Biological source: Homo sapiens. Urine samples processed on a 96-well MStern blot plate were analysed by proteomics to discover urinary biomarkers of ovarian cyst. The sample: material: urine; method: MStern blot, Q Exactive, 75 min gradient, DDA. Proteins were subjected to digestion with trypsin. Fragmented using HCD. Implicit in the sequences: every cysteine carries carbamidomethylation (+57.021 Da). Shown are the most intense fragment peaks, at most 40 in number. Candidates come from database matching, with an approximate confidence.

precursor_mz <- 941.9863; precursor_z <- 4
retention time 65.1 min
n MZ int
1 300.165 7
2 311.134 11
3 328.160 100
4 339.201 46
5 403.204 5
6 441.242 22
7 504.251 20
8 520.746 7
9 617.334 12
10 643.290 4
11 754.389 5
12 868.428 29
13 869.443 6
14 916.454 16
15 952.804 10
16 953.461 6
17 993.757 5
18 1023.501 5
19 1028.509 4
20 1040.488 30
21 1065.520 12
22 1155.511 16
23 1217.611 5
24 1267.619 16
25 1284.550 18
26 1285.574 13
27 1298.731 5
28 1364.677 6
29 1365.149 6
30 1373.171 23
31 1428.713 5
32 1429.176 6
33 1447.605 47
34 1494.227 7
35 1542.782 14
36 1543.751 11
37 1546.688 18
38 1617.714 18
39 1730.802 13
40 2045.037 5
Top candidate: NNVILQPLQPDTPYKITVIAVYEDGDGGHLTGNGR
P(correct): 99%
Runners-up: none
Formula: C166H262N46O54
Calculated mass: 3763.9170 Da
Mass error: -0.2 ppm
Bond coverage: 17 of 34
Precursor neutral mass: 3763.916 Da
Order not fixed by the main ion series: N2-V3, L5-Q6, P7-Q9, P10-V18, G25-D26, G32-R35
Assigned peaks: 403.204 = y4 | 504.251 = y5 +T | 617.334 = y6 +L | 754.389 = y7 +H | 868.428 = y9 +GG | 1040.488 = y11 +GD | 520.746 = y11(2+) | 1155.511 = y12 +D | 1284.550 = y13 +E | 1447.605 = y14 +Y | 1546.688 = y15 +V | 1617.714 = y16 +A | 1730.802 = y17 +I | 1373.171 = y26(2+) | 1028.509 = y29(3+) +PLQ | 1217.611 = y34(3+) | 328.160 = b3 +NNV | 441.242 = b4 +I | 1364.677 = y26-17(2+) | 1428.713 = y27-17(2+) | 311.134 = b3-17 | 300.165 = a3 | 339.201 = internal-LQP